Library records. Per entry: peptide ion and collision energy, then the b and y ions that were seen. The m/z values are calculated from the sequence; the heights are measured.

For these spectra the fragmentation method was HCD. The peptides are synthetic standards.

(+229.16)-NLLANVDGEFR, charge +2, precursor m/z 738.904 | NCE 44
```text
175.119 / 760 [y1]
322.187 / 1000 [y2]
344.213 / 990 [b1]
451.230 / 20 [y3]
457.297 / 520 [b2]
508.251 / 740 [y4]
570.381 / 290 [b3]
623.278 / 30 [y5]
641.418 / 180 [b4]
722.347 / 20 [y6]
755.461 / 170 [b5]
836.390 / 30 [y7]
854.530 / 20 [b6]
907.427 / 60 [y8]
969.557 / 40 [b7]
1020.511 / 40 [y9]
1026.578 / 10 [b8]
1133.595 / 20 [y10]
```

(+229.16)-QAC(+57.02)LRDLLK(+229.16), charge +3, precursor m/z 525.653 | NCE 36
```text
245.184 / 20 [y2²⁺]
358.229 / 260 [b1]
359.239 / 40 [y4²⁺]
376.276 / 1000 [y1]
429.266 / 330 [b2]
429.745 / 260 [b5²⁺]
437.290 / 40 [y5²⁺]
487.258 / 680 [b6²⁺]
489.360 / 840 [y2]
493.832 / 70 [y6²⁺]
543.800 / 150 [b7²⁺]
573.847 / 60 [y7²⁺]
589.297 / 560 [b3]
600.342 / 190 [b8²⁺]
602.444 / 510 [y3]
609.366 / 850 [y8²⁺]
702.381 / 360 [b4]
717.471 / 520 [y4]
973.509 / 40 [b6]
1086.593 / 20 [b7]
1199.677 / 30 [b8]
1217.724 / 30 [y8]
```

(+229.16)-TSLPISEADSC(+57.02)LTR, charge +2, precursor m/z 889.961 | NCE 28
```text
175.119 / 130 [y1]
276.167 / 30 [y2]
331.218 / 230 [b1]
389.251 / 20 [y3]
418.250 / 320 [b2]
531.334 / 1000 [b3]
624.798 / 30 [y11²⁺]
636.313 / 800 [y5]
741.471 / 150 [b5]
751.340 / 40 [y6]
822.377 / 150 [y7]
828.503 / 50 [b6]
951.420 / 40 [y8]
957.545 / 110 [b7]
1028.583 / 40 [b8]
1038.452 / 150 [y9]
1143.609 / 460 [b9]
1230.641 / 40 [b10]
1248.589 / 830 [y11]
1361.673 / 90 [y12]
1448.705 / 120 [y13]
1604.804 / 30 [b13]
```

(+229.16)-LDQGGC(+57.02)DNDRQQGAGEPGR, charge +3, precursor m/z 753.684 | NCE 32
```text
175.119 / 125 [y1]
329.193 / 792 [y3]
343.254 / 83 [b1]
458.281 / 375 [b2]
515.257 / 42 [y5]
528.271 / 458 [y10²⁺]
586.340 / 42 [b3]
642.806 / 583 [y12²⁺]
643.316 / 375 [y7]
680.809 / 125 [b10²⁺]
771.374 / 42 [y8]
808.845 / 83 [y15²⁺]
837.356 / 83 [y16²⁺]
872.897 / 42 [b14²⁺]
899.433 / 83 [y9]
901.385 / 417 [y17²⁺]
958.899 / 167 [y18²⁺]
965.929 / 1000 [b16²⁺]
975.440 / 250 [b7]
1042.966 / 125 [b18²⁺]
1204.510 / 167 [b9]
```

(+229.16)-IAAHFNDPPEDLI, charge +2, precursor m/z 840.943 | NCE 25
```text
343.254 / 50 [b1]
485.328 / 40 [b3]
499.766 / 110 [b7²⁺]
548.293 / 100 [b8²⁺]
586.308 / 80 [y5]
622.387 / 100 [b4]
661.341 / 220 [b10²⁺]
683.361 / 1000 [y6]
718.854 / 860 [b11²⁺]
769.456 / 90 [b5]
775.396 / 700 [b12²⁺]
883.499 / 100 [b6]
998.526 / 870 [b7]
```

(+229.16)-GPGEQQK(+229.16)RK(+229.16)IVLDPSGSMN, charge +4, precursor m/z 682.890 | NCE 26
```text
133.061 / 140 [y1]
264.101 / 60 [y2]
570.308 / 10 [b4]
592.240 / 210 [y6]
637.070 / 10 [b11³⁺]
674.765 / 20 [b12³⁺]
713.107 / 1000 [b13³⁺]
720.417 / 10 [y15³⁺]
774.468 / 50 [b15³⁺]
793.476 / 80 [b16³⁺]
822.486 / 330 [b17³⁺]
866.166 / 160 [b18³⁺]
```

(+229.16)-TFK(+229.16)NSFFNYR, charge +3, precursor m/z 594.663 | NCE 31
```text
175.119 / 470 [y1]
331.218 / 140 [b1]
338.182 / 60 [y2]
418.276 / 180 [b3²⁺]
452.225 / 30 [y3]
475.297 / 200 [b4²⁺]
478.286 / 50 [b2]
518.813 / 260 [b5²⁺]
592.347 / 590 [b6²⁺]
599.294 / 70 [y4]
652.851 / 110 [y8²⁺]
665.882 / 460 [b7²⁺]
722.903 / 1000 [b8²⁺]
726.385 / 350 [y9²⁺]
746.362 / 80 [y5]
804.435 / 470 [b9²⁺]
833.394 / 110 [y6]
947.437 / 80 [y7]
```

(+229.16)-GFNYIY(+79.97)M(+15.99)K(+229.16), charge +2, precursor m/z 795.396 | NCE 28
```text
287.192 / 670 [b1]
376.276 / 890 [y1]
434.260 / 970 [b2]
523.311 / 260 [y2]
548.303 / 1000 [b3]
711.366 / 890 [b4]
766.341 / 550 [y3]
824.450 / 860 [b5]
879.425 / 490 [y4]
1042.488 / 380 [y5]
1067.480 / 300 [b6]
1156.531 / 210 [y6]
1214.516 / 220 [b7]
```

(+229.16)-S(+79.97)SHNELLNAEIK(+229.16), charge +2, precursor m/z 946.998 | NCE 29
```text
376.276 / 1000 [y1]
397.169 / 80 [b1]
489.360 / 200 [y2]
618.402 / 90 [y3]
621.260 / 20 [b3]
689.440 / 100 [y4]
759.364 / 480 [b11²⁺]
803.482 / 170 [y5]
864.345 / 30 [b5]
916.567 / 150 [y6]
977.429 / 30 [b6]
1029.651 / 90 [y7]
1090.513 / 20 [b7]
1158.693 / 50 [y8]
1272.736 / 50 [y9]
1496.827 / 20 [y11]
```